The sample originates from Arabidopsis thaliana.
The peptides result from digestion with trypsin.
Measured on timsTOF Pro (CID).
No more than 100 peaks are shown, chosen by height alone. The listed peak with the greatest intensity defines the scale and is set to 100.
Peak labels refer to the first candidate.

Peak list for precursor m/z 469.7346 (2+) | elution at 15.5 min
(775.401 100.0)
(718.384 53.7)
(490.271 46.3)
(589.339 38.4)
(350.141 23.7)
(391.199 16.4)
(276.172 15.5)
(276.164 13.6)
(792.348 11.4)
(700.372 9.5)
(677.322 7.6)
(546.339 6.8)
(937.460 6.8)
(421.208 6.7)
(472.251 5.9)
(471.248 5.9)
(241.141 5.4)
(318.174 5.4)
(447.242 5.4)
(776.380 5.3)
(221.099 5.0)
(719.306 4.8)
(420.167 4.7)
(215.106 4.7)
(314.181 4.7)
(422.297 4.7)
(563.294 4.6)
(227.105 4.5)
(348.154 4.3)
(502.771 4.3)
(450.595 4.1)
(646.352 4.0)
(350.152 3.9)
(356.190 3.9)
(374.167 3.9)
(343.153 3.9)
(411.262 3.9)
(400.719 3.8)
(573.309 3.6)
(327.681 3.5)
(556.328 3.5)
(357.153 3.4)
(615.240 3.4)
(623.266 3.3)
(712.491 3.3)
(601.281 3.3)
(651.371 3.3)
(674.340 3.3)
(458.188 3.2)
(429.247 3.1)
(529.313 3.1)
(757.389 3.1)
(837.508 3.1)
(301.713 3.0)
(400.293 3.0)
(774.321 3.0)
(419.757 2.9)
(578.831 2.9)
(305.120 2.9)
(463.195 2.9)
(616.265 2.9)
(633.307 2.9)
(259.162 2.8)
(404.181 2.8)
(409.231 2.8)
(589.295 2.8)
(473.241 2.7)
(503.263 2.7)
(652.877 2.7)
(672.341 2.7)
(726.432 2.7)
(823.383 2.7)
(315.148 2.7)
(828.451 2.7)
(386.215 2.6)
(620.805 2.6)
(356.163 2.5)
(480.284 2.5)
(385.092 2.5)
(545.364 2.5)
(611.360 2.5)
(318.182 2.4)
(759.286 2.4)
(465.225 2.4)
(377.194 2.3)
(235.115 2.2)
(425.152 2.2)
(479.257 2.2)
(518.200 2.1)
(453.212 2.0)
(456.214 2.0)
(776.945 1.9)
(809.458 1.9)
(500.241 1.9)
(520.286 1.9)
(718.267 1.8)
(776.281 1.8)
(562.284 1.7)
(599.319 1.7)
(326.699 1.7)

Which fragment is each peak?
y2 +TR = 276.172, y3 +D = 391.199, y4 +V = 490.271, y5 +V = 589.339, y6 +E = 718.384, y7 +G = 775.401, b2 +YG = 221.099, b3 +E = 350.141, y3-NH3 = 374.167, y4-H2O = 472.251, y4-NH3 = 473.241, y6-H2O = 700.372, y7-H2O = 757.389, int(VD) = 215.106

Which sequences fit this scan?
YGEVVDTR
How sure: 0.99

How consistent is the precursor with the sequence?
The theoretical m/z is 469.7325, which gives an error of +4.4 ppm.

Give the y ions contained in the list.
y2, y3, y4, y5, y6 and y7.